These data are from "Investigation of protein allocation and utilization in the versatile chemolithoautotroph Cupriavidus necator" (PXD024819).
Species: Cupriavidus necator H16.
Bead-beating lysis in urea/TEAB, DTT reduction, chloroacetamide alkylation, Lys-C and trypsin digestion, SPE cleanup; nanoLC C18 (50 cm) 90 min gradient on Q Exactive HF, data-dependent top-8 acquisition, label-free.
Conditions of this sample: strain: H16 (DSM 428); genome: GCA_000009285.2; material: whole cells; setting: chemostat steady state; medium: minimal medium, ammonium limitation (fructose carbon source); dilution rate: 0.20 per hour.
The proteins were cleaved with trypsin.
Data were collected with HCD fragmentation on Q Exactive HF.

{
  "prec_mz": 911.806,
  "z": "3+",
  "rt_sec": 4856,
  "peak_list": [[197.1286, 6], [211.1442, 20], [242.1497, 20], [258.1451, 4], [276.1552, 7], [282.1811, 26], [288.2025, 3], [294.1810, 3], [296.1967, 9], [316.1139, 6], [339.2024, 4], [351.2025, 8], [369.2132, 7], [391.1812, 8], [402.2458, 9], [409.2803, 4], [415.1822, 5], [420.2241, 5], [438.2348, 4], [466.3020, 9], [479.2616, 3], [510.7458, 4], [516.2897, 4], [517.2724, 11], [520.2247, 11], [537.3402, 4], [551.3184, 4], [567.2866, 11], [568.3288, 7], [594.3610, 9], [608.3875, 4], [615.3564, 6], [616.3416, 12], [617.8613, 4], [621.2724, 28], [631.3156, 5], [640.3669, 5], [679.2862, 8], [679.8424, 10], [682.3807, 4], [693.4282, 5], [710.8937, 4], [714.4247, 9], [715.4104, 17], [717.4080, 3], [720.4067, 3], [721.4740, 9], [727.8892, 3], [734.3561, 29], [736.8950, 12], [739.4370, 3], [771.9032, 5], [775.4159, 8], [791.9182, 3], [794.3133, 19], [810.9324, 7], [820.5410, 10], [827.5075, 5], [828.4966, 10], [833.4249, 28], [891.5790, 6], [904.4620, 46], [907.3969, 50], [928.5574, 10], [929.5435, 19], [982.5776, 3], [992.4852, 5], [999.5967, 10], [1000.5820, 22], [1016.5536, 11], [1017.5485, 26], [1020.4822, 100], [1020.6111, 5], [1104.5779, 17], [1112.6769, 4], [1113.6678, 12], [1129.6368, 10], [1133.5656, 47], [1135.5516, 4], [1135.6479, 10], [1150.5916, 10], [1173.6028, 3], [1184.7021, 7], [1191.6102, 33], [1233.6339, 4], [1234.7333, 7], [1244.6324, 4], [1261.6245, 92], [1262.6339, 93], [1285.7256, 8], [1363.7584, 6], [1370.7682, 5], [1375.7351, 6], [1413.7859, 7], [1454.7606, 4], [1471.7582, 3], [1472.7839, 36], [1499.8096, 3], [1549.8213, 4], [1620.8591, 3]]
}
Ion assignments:
m/z 211.1442: PL internal
m/z 242.1497: LQ internal
m/z 258.1451: y(2)-18
m/z 276.1552: y(2)
m/z 282.1811: PLA internal
m/z 339.2024: LQP internal
m/z 369.2132: PLAS internal
m/z 391.1812: y(3)
m/z 479.2616: LEVH internal
m/z 510.7458: b(9)^2
m/z 520.2247: y(4)
m/z 567.2866: b(10)^2
m/z 621.2724: y(5)
m/z 631.3156: b(11)^2
m/z 679.2862: b(6)
m/z 679.8424: b(12)^2
m/z 727.8892: y(14)-18^2
m/z 734.3561: y(6)
m/z 736.8950: y(14)^2
m/z 771.9032: b(14)^2
m/z 791.9182: y(15)-18^2
m/z 794.3133: b(7)
m/z 833.4249: y(7)
m/z 904.4620: y(8)
m/z 907.3969: b(8)
m/z 992.4852: a(9)
m/z 1017.5485: y(9)
m/z 1020.4822: b(9)
m/z 1104.5779: y(10)
m/z 1133.5656: b(10)
m/z 1173.6028: y(11)-18
m/z 1191.6102: y(11)
m/z 1233.6339: a(11)
m/z 1244.6324: y(12)-18
m/z 1261.6245: b(11)
m/z 1262.6339: b(11) iso1
m/z 1375.7351: y(13)
m/z 1471.7582: b(13)
m/z 1472.7839: y(14)
Proposed peptide: C[Pyro-carbamidomethyl]GLEVHDLILQPLASSLAVLTEDEK (prob. 0.70)